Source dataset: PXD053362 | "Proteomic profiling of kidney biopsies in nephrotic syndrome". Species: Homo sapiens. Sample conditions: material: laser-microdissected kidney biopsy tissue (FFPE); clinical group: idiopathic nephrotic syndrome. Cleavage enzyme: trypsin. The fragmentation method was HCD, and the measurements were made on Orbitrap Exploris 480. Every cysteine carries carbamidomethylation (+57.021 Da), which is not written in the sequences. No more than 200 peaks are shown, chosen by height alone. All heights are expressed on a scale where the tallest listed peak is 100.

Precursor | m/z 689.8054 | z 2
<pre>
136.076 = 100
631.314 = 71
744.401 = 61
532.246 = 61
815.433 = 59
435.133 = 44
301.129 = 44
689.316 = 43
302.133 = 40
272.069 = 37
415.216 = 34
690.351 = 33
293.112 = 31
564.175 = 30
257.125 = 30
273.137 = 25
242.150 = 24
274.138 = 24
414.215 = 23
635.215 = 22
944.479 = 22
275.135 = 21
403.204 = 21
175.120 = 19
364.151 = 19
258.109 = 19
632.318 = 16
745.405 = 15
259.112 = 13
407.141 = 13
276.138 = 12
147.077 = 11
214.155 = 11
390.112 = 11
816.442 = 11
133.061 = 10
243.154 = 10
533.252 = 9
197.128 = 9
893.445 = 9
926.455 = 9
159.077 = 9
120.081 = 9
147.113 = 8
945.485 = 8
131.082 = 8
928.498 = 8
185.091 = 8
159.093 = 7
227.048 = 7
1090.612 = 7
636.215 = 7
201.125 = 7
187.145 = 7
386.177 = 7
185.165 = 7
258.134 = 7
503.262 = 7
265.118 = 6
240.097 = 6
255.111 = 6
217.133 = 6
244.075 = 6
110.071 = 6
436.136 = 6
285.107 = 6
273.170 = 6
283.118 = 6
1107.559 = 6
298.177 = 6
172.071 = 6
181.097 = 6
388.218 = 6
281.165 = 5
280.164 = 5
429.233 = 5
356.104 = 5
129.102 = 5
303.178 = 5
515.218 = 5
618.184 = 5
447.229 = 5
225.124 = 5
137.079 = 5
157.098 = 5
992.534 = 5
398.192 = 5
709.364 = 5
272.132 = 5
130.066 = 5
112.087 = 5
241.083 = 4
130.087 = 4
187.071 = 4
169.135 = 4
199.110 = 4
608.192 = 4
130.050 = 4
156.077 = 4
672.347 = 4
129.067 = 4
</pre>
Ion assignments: 175.120 [y1], 403.204 [y3], 532.246 [y4], 631.314 [y5], 744.401 [y6], 815.433 [y7], 944.479 [y8], 272.069 [b2], 435.133 [b3], 564.175 [b4], 635.215 [b5], 272.132 [y2-NH3], 386.177 [y3-NH3], 515.218 [y4-NH3], 618.184 [b5-NH3], 244.075 [a2], 407.141 [a3], 265.118 [int. YE-CO], 293.112 [int. YE], 364.151 [int. YEA], 112.087 [R-NH3 immonium], 136.076 [Y immonium], 137.079 [Y immonium 13C], 436.136 [b3 13C], 533.252 [y4 13C], 632.318 [y5 13C], 636.215 [b5 13C], 745.405 [y6 13C], 816.442 [y7 13C], 945.485 [y8 13C]
Match: CQ[Ammonia-loss]YEALVENNR - 75%
Neutral mass: 1377.596 Da